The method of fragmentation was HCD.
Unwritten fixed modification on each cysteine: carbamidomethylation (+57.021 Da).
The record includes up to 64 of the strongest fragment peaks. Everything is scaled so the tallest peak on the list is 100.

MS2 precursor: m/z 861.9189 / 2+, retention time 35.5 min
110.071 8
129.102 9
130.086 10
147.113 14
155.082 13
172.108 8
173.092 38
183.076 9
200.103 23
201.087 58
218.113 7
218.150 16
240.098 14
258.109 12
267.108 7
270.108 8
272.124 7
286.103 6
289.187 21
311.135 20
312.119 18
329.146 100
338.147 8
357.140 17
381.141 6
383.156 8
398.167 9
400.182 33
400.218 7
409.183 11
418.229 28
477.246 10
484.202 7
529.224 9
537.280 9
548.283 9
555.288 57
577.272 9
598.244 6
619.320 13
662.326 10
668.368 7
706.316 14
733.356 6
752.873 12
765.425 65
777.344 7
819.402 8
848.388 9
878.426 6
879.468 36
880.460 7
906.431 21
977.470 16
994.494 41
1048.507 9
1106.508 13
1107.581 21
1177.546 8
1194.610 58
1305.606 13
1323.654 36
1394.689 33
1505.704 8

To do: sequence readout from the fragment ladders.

The precursor at m/z 861.9189 with charge 2+ has a neutral mass of 1721.823 Da.

y ladder from the C-terminus, baseline water + proton = 19.018:
y1 147.113: +128.095 = K
y2 218.150: +71.037 = A
y3 289.187: +71.037 = A
y4 418.229: +129.042 = E
y5 555.288: +137.059 = H
y6 668.368: +113.080 = L/I
y7 765.425: +97.057 = P
y8 879.468: +114.043 = N
y9 994.494: +115.026 = D
y10 1107.581: +113.087 = L/I
y11 1194.610: +87.029 = S
y12 1323.654: +129.044 = E
y13 1394.689: +71.035 = A
From: last y ion; to: whole peptide (MH+); difference: 328.14 = an unresolved gap

Series: b; read from: N-terminus; start: a proton (1.007):
b2 201.087: +200.080 = maybe A + E; order not shown
b3 329.146: +128.059 = Q
b4 400.182: +71.036 = A
b5 529.224: +129.042 = E
b(n) 1305.606: +776.382 = an unresolved gap

Reading, N- to C-terminus: [200.080 Da]QAESLDNPLHEAAK (unresolved stretches are given as masses). L stands for leucine or isoleucine, which have the same mass.

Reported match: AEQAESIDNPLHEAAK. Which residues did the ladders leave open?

200.080 = AE (calculated 200.080)
Total: 1721.822 Da calculated, 1721.823 Da from the precursor.

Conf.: 99%
Matched peaks: 110.071 (imm H), 129.102 (y1-H2O), 130.086 (y1-NH3), 147.113 (y1), 172.108 (int. QA-CO), 173.092 (a2), 183.076 (b2-H2O), 200.103 (int. QA), 201.087 (b2), 218.150 (y2), 240.098 (int. EQ-H2O), 258.109 (int. EQ), 267.108 (int. HE), 272.124 (int. EAA), 289.187 (y3), 311.135 (b3-H2O), 312.119 (b3-NH3), 329.146 (b3), 338.147 (int. HEA), 383.156 (b4-NH3), 400.182 (b4), 400.218 (y4-H2O), 409.183 (int. HEAA), 418.229 (y4), 477.246 (int. PLHE), 529.224 (b5), 537.280 (y5-H2O), 548.283 (int. PLHEA), 555.288 (y5), 598.244 (b6-H2O), 619.320 (int. PLHEAA), 662.326 (y12 2+), 668.368 (y6), 752.873 (y14-H2O 2+), 765.425 (y7), 879.468 (y8), 977.470 (y9-NH3), 994.494 (y9), 1107.581 (y10), 1194.610 (y11), 1305.606 (b12), 1323.654 (y12), 1394.689 (y13)